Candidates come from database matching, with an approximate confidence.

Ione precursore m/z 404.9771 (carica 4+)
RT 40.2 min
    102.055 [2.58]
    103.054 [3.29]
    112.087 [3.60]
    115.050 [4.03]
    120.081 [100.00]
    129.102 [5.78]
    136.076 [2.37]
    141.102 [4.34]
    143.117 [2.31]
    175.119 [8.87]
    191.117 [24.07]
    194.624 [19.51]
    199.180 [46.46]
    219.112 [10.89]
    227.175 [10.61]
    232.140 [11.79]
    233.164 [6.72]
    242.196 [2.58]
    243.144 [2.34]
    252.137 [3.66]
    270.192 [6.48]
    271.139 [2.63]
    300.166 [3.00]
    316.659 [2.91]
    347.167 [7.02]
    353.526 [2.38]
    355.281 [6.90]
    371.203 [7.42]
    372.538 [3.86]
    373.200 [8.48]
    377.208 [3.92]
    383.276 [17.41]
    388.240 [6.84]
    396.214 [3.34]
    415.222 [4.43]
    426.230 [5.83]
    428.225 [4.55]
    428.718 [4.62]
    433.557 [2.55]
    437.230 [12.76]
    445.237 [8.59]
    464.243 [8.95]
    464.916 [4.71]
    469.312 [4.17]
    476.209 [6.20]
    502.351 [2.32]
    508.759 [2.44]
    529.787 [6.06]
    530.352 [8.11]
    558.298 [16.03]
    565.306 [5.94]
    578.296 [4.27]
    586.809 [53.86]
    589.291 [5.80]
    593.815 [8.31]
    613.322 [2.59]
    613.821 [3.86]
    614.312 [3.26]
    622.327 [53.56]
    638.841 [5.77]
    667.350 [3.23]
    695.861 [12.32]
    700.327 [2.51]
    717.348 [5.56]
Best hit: none found
Precursor neutral mass: 1615.879 Da

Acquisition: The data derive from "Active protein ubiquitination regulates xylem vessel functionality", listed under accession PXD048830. Species sampled: Arabidopsis thaliana. The sample: material: seedling; treatment: dexamethasone (DEX); dose: 10 uM; time: 6 h; medium: Murashige and Skoog medium; extract: ubiquitin remnant (K-ε-GG) peptide immunoprecipitation. Proteolytic enzyme: trypsin. The instrument in this experiment was Q Exactive Plus; ions were fragmented by HCD.